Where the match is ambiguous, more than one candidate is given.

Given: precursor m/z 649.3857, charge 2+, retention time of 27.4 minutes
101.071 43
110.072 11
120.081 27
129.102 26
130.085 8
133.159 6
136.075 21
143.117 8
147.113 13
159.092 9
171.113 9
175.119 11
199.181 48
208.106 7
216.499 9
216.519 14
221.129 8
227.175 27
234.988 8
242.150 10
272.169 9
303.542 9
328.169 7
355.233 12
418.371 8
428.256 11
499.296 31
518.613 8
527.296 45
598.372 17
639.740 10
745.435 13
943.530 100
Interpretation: IIQPTFVAGVPR, probability 99%
Modifications: none
Molecular formula: C61H100N16O15
Precursor error: +1.1 ppm
Share of listed intensity explained: 70%
Bond coverage: 8 of 11
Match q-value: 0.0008
From protein: AMP-dependent synthetase/ligase domain-containing protein (H312_00407, A0A059F4M4)
Residues: 304-315
Precursor neutral mass: 1296.757 Da
Residues whose order the peaks leave open: P4-T5, G9-V10
Fragment annotation:
175.12	y1
272.17	y2
428.26	y4
499.30	y5
598.37	y6
745.44	y7
943.53	y9
227.18	b2
355.23	b3
527.30	y10-H2O^2
199.18	a2
143.12	internal-VA-CO
171.11	internal-VA
242.15	internal-IQ
101.07	Imm-Q
120.08	Imm-F

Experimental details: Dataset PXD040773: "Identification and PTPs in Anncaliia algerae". The sample derives from Anncaliia algerae. Sample conditions: material: purified polar tubes from germinated spores; extract: total extract: 2.5% SDS with 100 mM DTT. Digestion enzyme: trypsin. The peptide ions were fragmented by HCD; the mass spectrometer was Q Exactive HF.